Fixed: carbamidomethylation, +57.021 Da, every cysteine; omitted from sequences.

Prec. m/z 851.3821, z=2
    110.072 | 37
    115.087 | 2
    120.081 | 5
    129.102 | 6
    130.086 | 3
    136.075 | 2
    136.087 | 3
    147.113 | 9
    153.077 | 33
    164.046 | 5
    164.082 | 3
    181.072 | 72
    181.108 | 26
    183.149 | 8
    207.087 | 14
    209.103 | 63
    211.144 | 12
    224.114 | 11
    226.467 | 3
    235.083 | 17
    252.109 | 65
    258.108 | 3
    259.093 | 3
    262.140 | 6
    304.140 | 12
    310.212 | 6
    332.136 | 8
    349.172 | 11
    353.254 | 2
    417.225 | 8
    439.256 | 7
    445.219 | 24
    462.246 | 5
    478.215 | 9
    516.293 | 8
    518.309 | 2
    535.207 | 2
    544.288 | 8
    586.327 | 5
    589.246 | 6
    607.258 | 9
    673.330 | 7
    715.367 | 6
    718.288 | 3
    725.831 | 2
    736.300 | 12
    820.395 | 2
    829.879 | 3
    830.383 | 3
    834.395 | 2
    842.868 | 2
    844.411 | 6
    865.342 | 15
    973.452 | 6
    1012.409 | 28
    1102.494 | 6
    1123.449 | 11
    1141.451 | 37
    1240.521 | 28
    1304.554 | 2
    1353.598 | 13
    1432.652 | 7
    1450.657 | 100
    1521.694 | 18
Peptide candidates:
* (carb)-HAPLVEFEEEESDK 90%
Chemical formula: C73H108N18O29; Monoisotopic mass: 1700.7530 Da; Precursor error: -1.9 ppm; Intensity explained: 71%; Cleavages seen: 12 of 13; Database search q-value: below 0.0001; From protein: Methylcrotonoyl-CoA carboxylase subunit alpha, mitochondrial (Mccc1, Q99MR8); Species: Mus musculus; Order not shown by the fragments: P3-L4
Fragment ions: 147.113 -> y1, 262.140 -> y2, 349.172 -> y3, 478.215 -> y4, 607.258 -> y5, 736.300 -> y6, 865.342 -> y7, 1012.409 -> y8, 1141.451 -> y9, 1240.521 -> y10, 1450.657 -> y12, 725.831 -> y12(2+), 1521.694 -> y13, 181.072 -> b1, 252.109 -> b2, 462.246 -> b4, 1353.598 -> b11, 129.102 -> y1-H2O, 130.086 -> y1-NH3, 589.246 -> y5-H2O, 718.288 -> y6-H2O, 1123.449 -> y9-H2O, 1432.652 -> y12-H2O, 153.077 -> a1, 224.114 -> a2, 842.868 -> precursor-NH3(2+), 183.149 -> internal PL-CO, 211.144 -> internal PL, 259.093 -> internal EE, 310.212 -> internal PLV, 439.256 -> internal PLVE, 535.207 -> internal EFEE, 586.327 -> internal PLVEF, 715.367 -> internal PLVEFE, 110.072 -> H immonium, 120.081 -> F immonium

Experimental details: Sample origin: Mus musculus. Digestion enzyme: trypsin. Spectra were acquired by HCD fragmentation.